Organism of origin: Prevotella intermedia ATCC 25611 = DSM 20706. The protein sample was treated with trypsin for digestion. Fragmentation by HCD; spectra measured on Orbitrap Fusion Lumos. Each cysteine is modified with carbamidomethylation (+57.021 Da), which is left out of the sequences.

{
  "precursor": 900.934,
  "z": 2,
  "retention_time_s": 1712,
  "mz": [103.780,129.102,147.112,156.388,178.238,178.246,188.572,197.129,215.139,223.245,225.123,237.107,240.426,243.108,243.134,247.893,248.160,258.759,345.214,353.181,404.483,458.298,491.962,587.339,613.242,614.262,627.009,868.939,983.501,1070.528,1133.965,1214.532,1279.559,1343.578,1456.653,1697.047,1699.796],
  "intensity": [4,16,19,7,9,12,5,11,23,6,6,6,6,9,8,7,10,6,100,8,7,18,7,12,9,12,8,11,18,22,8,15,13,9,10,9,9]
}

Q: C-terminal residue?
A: K (lysine).

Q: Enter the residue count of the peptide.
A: The peptide is 15 residues long.

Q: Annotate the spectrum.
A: y1 (147.112); y2 (248.160); y3 (345.214); y4 (458.298); y5 (587.339); y8 (983.501); y9 (1070.528); b2 (243.134); b10 (1214.532); b11 (1343.578); b12 (1456.653); y1-H2O (129.102); b2-H2O (225.123); b3-H2O (353.181); b5-H2O (614.262); a2 (215.139); p-CH4SO 2+ (868.939); internal-QN (243.108)

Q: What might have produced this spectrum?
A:
- EIQNM(+15.99)VSHCVELPTK: high

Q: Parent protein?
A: DUF4290 domain-containing protein (CTM50_06930, A0A2D3NBP3), residues 23 to 37; the same sequence is also encoded elsewhere (other genes: 9).

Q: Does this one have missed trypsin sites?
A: Zero.